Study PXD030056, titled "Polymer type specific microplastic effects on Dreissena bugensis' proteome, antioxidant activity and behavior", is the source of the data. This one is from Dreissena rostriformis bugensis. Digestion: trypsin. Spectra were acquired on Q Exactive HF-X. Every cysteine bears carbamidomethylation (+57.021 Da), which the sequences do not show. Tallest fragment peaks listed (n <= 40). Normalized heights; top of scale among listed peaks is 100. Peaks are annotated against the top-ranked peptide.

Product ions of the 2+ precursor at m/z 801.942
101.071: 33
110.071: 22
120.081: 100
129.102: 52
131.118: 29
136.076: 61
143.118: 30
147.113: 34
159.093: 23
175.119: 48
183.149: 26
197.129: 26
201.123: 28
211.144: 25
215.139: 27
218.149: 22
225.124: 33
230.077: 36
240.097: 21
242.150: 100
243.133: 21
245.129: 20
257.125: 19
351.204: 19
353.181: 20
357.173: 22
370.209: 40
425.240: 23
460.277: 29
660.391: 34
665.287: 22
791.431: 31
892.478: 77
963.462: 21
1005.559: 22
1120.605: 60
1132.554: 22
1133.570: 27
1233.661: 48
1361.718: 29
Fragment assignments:
Q immonium: 101.071
y1-18: 129.102
y1: 147.113
int IT-18: 197.129
y2-17: 201.123
int IT: 215.139
y2: 218.149
b2-17: 225.124
b2: 242.150
int LE: 243.133
int QQ: 257.125
b3-17: 353.181
int QLD: 357.173
b3: 370.209
y4: 460.277
y6: 660.391
y7: 791.431
y8: 892.478
y9: 1005.559
y10: 1120.605
y11: 1233.661
y12: 1361.718
Call: IQQLDITMSLLEAK (confidence 99%)
Formula: C70H123N17O23S
Matched intensity: 59%
Bonds covered: 10 of 13
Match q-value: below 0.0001
Protein match: WASH complex subunit 3 (DPMN_045303, A0A9D4D654)
Protein positions: 59-72
Precursor neutral mass: 1601.869 Da
Order not shown by the fragments: I1-Q2, S9-L10, L11-E12